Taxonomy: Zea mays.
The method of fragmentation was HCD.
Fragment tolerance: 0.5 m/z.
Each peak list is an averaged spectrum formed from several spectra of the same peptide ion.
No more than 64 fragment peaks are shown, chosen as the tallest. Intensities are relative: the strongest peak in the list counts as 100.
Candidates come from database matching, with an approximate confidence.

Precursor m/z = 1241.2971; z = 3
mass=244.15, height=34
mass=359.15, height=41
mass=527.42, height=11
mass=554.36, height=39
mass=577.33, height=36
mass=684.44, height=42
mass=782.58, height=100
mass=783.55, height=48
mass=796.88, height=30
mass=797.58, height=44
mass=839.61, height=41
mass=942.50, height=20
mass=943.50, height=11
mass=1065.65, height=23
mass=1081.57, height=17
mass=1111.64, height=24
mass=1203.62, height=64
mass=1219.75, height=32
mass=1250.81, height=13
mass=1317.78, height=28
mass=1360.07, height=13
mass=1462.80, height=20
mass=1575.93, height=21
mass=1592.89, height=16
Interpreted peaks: 577.33 y5; 1219.75 y11; 1462.80 y13 +NE; 1575.93 y14 +L; 554.36 b5; 782.58 b7 +EV; 839.61 b8 +G; 1250.81 b12; 1592.89 b15 +DQV; 796.88 b15^2; 1065.65 b10 or y20^2; 783.55 b7 iso1
Hits:
  RGNILEVGPENADQVALSSPVLNEGELETLLN(deam)DSK	probable, 90%
PTMs: deamidation on N32; Calculated mass: 3720.8694 Da; Matched intensity: 55%; Bond coverage: 9 of 34; Protein's organism: Zea mays